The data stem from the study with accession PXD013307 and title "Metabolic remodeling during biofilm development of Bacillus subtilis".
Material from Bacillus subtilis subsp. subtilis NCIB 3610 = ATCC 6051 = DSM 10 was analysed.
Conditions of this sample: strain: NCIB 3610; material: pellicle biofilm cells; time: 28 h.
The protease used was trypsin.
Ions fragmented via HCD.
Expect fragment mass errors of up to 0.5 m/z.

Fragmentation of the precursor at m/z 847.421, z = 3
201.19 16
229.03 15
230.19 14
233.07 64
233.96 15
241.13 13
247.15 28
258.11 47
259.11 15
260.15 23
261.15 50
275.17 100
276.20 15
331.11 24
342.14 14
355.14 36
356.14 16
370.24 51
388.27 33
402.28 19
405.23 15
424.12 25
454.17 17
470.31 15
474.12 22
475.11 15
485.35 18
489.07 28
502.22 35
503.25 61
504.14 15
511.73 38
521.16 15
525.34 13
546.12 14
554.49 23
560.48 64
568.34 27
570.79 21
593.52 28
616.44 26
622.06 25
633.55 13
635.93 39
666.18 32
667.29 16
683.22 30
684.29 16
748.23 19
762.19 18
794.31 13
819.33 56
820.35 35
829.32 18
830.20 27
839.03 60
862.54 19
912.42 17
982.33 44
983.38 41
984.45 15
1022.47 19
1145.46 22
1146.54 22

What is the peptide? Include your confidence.
HHIDYKLDIYPYYGSDASAAIK (99%)

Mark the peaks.
m/z 275.17: b2
m/z 560.48: y6
m/z 503.25: b4
m/z 819.33: y9
m/z 370.24: b3-H2O
m/z 982.33: y10
m/z 511.73: b8++
m/z 820.35: y9 isotope
m/z 388.27: b3
m/z 666.18: b5
m/z 247.15: a2
m/z 489.07: y5
m/z 568.34: b9++
m/z 622.06: y12++
m/z 331.11: y3
m/z 260.15: y2
m/z 1145.46: y11
m/z 402.28: y4
m/z 1022.47: b8
m/z 762.19: y8
m/z 454.17: b7++
m/z 667.29: b5 isotope
m/z 504.14: b4 isotope
m/z 794.31: b6

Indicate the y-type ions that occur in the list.
y2, y3, y4, y5, y6, y8, y9, y10, y11 and y12.

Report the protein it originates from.
Putative aminopeptidase YhfE (yhfE, O07603), residues 281 to 302.